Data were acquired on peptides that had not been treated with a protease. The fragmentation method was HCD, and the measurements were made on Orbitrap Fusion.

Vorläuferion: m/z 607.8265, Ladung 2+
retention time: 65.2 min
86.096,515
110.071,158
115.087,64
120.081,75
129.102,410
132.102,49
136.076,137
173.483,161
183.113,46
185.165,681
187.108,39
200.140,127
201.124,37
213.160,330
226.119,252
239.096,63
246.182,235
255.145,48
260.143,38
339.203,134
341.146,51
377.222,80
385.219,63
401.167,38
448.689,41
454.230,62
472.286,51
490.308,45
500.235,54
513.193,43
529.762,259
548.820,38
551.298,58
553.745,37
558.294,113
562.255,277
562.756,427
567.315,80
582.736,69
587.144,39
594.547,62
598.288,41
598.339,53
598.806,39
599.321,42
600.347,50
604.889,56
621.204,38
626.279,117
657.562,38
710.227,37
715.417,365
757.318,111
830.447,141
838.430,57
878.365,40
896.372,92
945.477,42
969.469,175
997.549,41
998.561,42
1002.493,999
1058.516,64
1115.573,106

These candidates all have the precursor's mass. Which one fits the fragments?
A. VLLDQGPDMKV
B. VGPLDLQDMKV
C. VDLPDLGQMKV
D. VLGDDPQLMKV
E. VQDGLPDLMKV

D, namely VLGDDPQLMKV. b and y ions matched in the spectrum: 8 for A, 6 for B, 6 for C, 13 for D and 7 for E.

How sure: high, 99%
Peak annotations:
* 1002.493 = y(9)
* 185.165 = a(2)
* 86.096 = L/I immonium
* 715.417 = y(6)
* 213.160 = b(2)
* 226.119 = int PQ
* 246.182 = y(2)
* 969.469 = b(9)
* 830.447 = y(7)
* 339.203 = int PQL
* 558.294 = y(10)++
* 1115.573 = y(10)
* 377.222 = y(3)
* 454.230 = int DPQL
* 838.430 = b(8)
* 500.235 = b(5)
* 598.339 = int PQLMK
* 341.146 = int DPQ
* 490.308 = y(4)
* 599.321 = precursor-NH3++
* 945.477 = y(8)
* 260.143 = int MK
* 401.167 = int LGDD